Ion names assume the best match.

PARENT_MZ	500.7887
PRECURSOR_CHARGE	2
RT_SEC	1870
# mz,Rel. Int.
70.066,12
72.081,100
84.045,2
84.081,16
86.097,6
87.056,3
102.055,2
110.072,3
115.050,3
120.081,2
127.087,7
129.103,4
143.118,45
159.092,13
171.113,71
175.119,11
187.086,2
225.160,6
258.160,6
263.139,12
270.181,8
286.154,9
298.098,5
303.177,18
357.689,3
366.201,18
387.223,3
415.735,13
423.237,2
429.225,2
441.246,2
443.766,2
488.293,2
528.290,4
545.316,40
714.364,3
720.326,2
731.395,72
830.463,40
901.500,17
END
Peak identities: y1 at 175.119, y2 at 303.177, y3 at 545.316, y4 at 731.395, y4++ at 366.201, y5 at 830.463, y5++ at 415.735, y6 at 901.500, b2 at 171.113, b3 at 270.181, y2-NH3 at 286.154, y3-NH3 at 528.290, y4-NH3 at 714.364, y4-NH3++ at 357.689, a2 at 143.118, int(WK[GG]) at 429.225, imm(V) at 72.081, imm(Q-NH3) at 84.045, imm(W) at 159.092
Top hit: VAVWK[GG]QR
Probability: 99%
Chemical formula: C45H73N15O11; Precursor error: +1.4 ppm; Bond coverage: 6 of 6; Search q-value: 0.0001; Precursor neutral mass: 999.563 Da

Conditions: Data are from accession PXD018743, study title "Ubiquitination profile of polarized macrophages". Taxon: Mus musculus. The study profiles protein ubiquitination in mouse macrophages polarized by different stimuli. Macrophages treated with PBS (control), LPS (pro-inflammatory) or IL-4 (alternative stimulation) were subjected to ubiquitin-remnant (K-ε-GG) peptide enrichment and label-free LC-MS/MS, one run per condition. Sample conditions: material: macrophages; treatment: lipopolysaccharide; extract: K-ε-GG ubiquitin remnant peptide enrichment. Digestion of the proteins employed trypsin. Spectra were acquired by HCD fragmentation; the instrument was Q Exactive.